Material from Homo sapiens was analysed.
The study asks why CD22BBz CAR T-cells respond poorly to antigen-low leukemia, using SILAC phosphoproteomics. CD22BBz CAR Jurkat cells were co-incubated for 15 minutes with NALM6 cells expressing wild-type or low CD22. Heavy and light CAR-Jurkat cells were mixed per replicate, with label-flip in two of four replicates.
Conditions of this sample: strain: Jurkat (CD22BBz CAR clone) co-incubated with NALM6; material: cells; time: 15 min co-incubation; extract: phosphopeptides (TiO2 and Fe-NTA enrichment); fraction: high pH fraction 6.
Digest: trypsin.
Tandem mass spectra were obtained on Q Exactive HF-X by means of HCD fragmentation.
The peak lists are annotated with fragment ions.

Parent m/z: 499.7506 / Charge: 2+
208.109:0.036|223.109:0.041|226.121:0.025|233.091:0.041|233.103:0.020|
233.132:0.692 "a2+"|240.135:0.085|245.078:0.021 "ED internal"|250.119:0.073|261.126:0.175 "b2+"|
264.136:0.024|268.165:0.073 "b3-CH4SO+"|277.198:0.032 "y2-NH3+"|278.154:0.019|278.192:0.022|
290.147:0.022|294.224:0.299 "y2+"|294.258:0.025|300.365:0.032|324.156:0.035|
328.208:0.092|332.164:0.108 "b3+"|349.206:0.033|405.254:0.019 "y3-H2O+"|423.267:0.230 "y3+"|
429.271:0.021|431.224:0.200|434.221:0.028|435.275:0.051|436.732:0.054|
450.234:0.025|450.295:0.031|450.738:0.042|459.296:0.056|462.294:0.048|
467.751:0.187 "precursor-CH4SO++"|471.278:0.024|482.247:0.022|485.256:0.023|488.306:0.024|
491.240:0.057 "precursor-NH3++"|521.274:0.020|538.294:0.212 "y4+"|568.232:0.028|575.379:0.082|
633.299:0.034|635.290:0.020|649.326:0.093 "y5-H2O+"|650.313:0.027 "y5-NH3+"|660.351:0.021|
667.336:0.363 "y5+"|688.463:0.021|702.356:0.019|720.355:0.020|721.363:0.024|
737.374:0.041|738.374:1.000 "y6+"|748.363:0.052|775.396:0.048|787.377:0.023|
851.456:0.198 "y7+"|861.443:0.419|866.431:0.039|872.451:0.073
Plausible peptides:
1) M[+15.9949]LAEDELR[+6.0201]	0.99
Modifications: oxidation on M1 and a heavy SILAC label on R8 | Elemental formula: C34[13C]6H69N11O16S | Calculated mass: 997.4846 Da | Precursor mass error: +2.1 ppm | Matched intensity: 63% | Cleavages seen: 6 of 7 | Precursor neutral mass: 997.487 Da | Order not shown by the fragments: L7-R8